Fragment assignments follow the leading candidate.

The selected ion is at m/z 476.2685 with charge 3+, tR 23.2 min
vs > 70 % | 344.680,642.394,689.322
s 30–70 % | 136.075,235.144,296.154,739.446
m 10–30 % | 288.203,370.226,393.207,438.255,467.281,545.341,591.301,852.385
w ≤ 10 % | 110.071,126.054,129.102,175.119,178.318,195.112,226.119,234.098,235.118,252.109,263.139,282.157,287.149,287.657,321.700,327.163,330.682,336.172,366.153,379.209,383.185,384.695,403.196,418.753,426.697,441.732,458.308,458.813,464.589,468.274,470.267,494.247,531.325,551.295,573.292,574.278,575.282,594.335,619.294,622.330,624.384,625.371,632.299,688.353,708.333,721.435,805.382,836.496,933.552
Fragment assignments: imm(H) = 110.071, y(1) = 175.119, internal PP = 195.112, b(3)-H2O = 234.098, b(3) = 252.109, b(6)-H2O²⁺ = 287.149, b(6)²⁺ = 296.154, y(6)²⁺ = 321.700, b(7)²⁺ = 344.680, b(4) = 366.153, y(7)²⁺ = 370.226, b(8)-NH3²⁺ = 384.695, b(8)²⁺ = 393.207, y(8)²⁺ = 418.753, y(12)³⁺ = 438.255, b(9)²⁺ = 441.732, y(4) = 458.308, y(9)²⁺ = 467.281, prec-H2O³⁺ = 470.267, b(5) = 494.247, y(10)²⁺ = 531.325, y(5) = 545.341, b(6)-H2O = 573.292, b(6)-NH3 = 574.278, b(6) = 591.301, y(6)-H2O = 624.384, y(6)-NH3 = 625.371, y(6) = 642.394, b(7) = 688.353, y(7)-H2O = 721.435, y(7) = 739.446, y(8) = 836.496, y(9) = 933.552
Candidate: GGHNKPPPPSALVR
Assignment confidence: 99%
Mods: none
Chemical formula: C63H103N21O17
Precursor error: -0.3 ppm
Cleavages seen: 10 of 13
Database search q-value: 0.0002
Precursor neutral mass: 1425.784 Da
Residues the ladder does not order: A11-V13

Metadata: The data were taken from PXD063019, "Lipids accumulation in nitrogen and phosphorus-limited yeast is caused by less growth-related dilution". Species in the dataset: Yarrowia lipolytica and Rhodotorula toruloides. Sample conditions: strain: IFO0880; material: cells; method: label-free data-dependent acquisition, Orbitrap Fusion Lumos. Digestion of the proteins employed trypsin. MS2 fragmentation method: HCD.